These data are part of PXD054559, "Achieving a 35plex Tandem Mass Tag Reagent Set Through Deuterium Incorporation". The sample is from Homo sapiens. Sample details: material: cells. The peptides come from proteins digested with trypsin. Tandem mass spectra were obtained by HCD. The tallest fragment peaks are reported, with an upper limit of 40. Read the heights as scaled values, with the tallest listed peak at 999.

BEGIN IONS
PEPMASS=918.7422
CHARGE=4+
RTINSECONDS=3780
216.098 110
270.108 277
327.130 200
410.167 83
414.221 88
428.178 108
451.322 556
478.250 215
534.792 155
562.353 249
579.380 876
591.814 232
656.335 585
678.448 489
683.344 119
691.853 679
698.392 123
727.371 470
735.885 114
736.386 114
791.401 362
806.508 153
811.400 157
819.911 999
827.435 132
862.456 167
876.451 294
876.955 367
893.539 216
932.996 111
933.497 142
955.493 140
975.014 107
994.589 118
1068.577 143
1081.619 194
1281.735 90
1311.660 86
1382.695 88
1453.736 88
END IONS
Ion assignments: 451.322 -> y1+ +K[TMTpro], 579.380 -> y2+ +Q, 678.448 -> y3+ +V, 806.508 -> y4+ +Q, 893.539 -> y5+ +S, 994.589 -> y6+ +T, 1081.619 -> y7+ +S, 1281.735 -> y9+ +SL, 698.392 -> b3+ +[TMTpro]-QQH, 827.435 -> b4+ +E, 414.221 -> b4++, 955.493 -> b5+ +Q, 478.250 -> b5++, 1068.577 -> b6+ +L, 534.792 -> b6++, 591.814 -> b7++ +N, 1311.660 -> b8+ +E, 656.335 -> b8++, 1382.695 -> b9+ +A, 691.853 -> b9++, 1453.736 -> b10+ +A, 727.371 -> b10++, 791.401 -> b11++ +Q, 819.911 -> b12++ +G, 876.451 -> b13++ +I, 932.996 -> b14++ +L, 562.353 -> y2-NH3+, 683.344 -> b9-NH3++, 811.400 -> b12-NH3++, 975.014 -> b15-NH3++, 216.098 -> internal SQ, 270.108 -> internal PGD, 327.130 -> internal GPGD, 876.955 -> b13++ iso1, 933.497 -> b14++ iso1
Top candidate: [TMTpro]-QQHEQLNEAAQGILTGPGDVSLSTSQVQK[TMTpro] (secure)
Modified residues: a TMTpro tag on the N-terminus and a TMTpro tag on K29 | Formula: C144[13C]14H261N41[15N]4O54 | Monoisotopic mass: 3670.9412 Da | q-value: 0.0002 | From protein: Microtubule-actin cross-linking factor 1, isoforms 1/2/3/4/5 (MACF1, Q9UPN3) | Protein positions: 4632-4660 | Precursor neutral mass: 3670.940 Da